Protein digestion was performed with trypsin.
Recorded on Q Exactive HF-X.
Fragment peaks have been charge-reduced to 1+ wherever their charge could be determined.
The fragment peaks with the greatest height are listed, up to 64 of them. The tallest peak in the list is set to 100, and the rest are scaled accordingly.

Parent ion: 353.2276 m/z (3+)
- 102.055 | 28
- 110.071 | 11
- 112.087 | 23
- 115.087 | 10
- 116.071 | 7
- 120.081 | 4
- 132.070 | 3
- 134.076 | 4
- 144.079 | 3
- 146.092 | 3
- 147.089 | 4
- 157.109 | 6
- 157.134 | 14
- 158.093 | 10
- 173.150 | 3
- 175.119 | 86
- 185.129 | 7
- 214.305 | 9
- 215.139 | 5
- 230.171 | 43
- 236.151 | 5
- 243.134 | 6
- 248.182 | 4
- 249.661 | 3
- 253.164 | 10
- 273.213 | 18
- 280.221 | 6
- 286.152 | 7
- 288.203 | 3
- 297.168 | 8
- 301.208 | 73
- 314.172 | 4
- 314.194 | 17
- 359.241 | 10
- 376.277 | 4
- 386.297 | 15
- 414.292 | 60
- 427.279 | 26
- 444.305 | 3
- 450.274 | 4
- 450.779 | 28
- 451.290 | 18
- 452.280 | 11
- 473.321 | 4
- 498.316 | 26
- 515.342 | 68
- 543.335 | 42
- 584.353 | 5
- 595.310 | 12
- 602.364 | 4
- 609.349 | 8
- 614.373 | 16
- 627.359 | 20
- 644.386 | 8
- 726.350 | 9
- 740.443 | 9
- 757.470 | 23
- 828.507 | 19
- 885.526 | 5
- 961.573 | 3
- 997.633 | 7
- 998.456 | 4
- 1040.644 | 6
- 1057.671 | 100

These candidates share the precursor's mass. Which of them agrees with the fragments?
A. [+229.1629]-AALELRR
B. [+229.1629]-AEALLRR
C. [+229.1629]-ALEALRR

(C)
b and y ion matches: 5 for A, 5 for B and 9 for C.

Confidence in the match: 95%
Labelled peaks: y1 175.12, y3 444.31, y4 515.34, y5 644.39, y6 757.47, y6³⁺ 253.16, b1 301.21, b2 414.29, b3 543.34, b4 614.37, y1-H2O 157.11, y1-NH3 158.09, y2-NH3 314.19, y3-NH3 427.28, y4-NH3 498.32, y4-NH3²⁺ 249.66, y5-NH3 627.36, y6-NH3 740.44, a1 273.21, a2 386.30, p 1057.67, AL-CO internal 157.13, AL internal 185.13, LE-CO internal 215.14, LE internal 243.13, LEA internal 314.17, imm(E) 102.06, imm(R-NH3) 112.09, cleaved tag 230.17